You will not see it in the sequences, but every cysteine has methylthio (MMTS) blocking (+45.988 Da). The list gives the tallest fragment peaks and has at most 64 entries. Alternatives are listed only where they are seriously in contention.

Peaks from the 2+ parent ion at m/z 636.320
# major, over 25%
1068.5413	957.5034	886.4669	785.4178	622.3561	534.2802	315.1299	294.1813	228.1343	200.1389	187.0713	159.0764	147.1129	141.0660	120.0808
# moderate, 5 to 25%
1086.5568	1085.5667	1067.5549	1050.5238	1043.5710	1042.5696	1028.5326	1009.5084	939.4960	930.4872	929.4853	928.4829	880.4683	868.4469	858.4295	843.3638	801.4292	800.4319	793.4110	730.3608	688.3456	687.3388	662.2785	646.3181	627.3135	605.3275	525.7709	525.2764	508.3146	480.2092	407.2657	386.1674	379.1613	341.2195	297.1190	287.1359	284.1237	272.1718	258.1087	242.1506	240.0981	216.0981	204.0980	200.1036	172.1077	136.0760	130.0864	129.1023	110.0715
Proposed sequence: GEQATYNTLFK
Reliability: near certain
Modified residues: none; Calculated monoisotopic mass: 1270.6194 Da; Stretches of unproven order: G1-E2
Annotation:
120.08	imm. F
129.10	y(1)-H2O
130.09	y(1)-NH3
136.08	imm. Y
147.11	y(1)
159.08	a(2)
172.11	QA-CO internal
187.07	b(2)
200.10	QA internal
216.10	NT internal
240.10	EQ-H2O internal
258.11	EQ internal
287.14	a(3)
294.18	y(2)
297.12	b(3)-H2O
315.13	b(3)
379.16	TYN internal
386.17	b(4)
407.27	y(3)
480.21	TYNT internal
508.31	y(4)
534.28	y(9)-H2O^2+
605.33	y(5)-NH3
622.36	y(5)
627.31	parent-H2O^2+
785.42	y(6)
886.47	y(7)
939.50	y(8)-H2O
957.50	y(8)
1067.55	y(9)-H2O
1068.54	y(9)-NH3
1085.57	y(9)
Likely interfering peptide: NIIQLSAQEPR, charge 2, m/z 634.85; its peaks: b(2) 228.13, y(2) 272.17, b(3) 341.22, y(6) 687.34, y(7) 800.43, y(8) 928.48

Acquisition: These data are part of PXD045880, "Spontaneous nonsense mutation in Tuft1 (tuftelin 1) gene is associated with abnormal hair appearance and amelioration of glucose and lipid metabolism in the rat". The biological material was derived from Rattus norvegicus. The proteins were cleaved with trypsin. Acquired on Orbitrap Exploris 480 with HCD.